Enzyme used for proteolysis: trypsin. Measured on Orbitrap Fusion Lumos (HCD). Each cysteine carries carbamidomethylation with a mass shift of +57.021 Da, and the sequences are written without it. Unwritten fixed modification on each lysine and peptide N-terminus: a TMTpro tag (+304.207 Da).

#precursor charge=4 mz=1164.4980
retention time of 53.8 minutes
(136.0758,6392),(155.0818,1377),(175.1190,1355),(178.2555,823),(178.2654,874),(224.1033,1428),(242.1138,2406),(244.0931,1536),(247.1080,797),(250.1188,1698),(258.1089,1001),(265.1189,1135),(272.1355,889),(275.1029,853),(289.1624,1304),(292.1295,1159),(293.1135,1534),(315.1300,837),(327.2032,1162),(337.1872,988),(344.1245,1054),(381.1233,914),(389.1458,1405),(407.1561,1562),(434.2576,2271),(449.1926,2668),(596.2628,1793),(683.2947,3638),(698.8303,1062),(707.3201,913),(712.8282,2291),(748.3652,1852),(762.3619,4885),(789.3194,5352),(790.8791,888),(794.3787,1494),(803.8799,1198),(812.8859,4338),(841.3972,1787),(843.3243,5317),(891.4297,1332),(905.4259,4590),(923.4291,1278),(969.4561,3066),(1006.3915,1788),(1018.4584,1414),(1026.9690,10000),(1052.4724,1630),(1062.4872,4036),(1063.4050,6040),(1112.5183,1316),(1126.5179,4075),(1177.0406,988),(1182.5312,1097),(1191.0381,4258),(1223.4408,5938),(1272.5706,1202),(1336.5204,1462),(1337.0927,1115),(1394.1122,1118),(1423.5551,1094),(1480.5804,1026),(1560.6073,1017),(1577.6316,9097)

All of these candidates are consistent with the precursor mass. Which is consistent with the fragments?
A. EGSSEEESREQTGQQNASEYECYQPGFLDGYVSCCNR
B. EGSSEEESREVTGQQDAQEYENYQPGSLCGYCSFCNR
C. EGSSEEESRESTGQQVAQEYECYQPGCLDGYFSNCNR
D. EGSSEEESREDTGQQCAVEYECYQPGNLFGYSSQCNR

B. How many b and y ions match? 8 for A, 31 for B, 10 for C and 8 for D.

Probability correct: 99%
Peaks accounted for: 136.0758 [imm Y], 155.0818 [PG internal], 175.1190 [y1+], 224.1033 [PGS-H2O internal], 242.1138 [PGS internal], 244.0931 [QD internal], 258.1089 [QE internal], 265.1189 [EY-CO internal], 272.1355 [y2-NH3+], 275.1029 [EY-H2O internal], 289.1624 [y2+], 292.1295 [YQ internal], 293.1135 [EY internal], 315.1300 [QDA internal], 381.1233 [CGY internal], 389.1458 [YEN-H2O internal], 407.1561 [YEN internal], 434.2576 [b1+], 449.1926 [y3+], 596.2628 [y4+], 683.2947 [y5+], 712.8282 [b10++], 762.3619 [b11++], 789.3194 [y13++], 794.3787 [b5+], 803.8799 [b12-H2O++], 812.8859 [b12++], 841.3972 [b13++], 843.3243 [y6+], 905.4259 [b14++], 923.4291 [b6+], 969.4561 [b15++], 1006.3915 [y7+], 1018.4584 [b16-NH3++], 1026.9690 [b16++], 1052.4724 [b7+], 1062.4872 [b17++], 1063.4050 [y8+], 1126.5179 [b18++], 1182.5312 [b19-NH3++], 1191.0381 [b19++], 1223.4408 [y9+], 1272.5706 [b20++], 1336.5204 [y10+], 1337.0927 [b21++], 1394.1122 [b22++], 1423.5551 [y11+], 1480.5804 [y12+], 1560.6073 [y13-NH3+], 1577.6316 [y13+]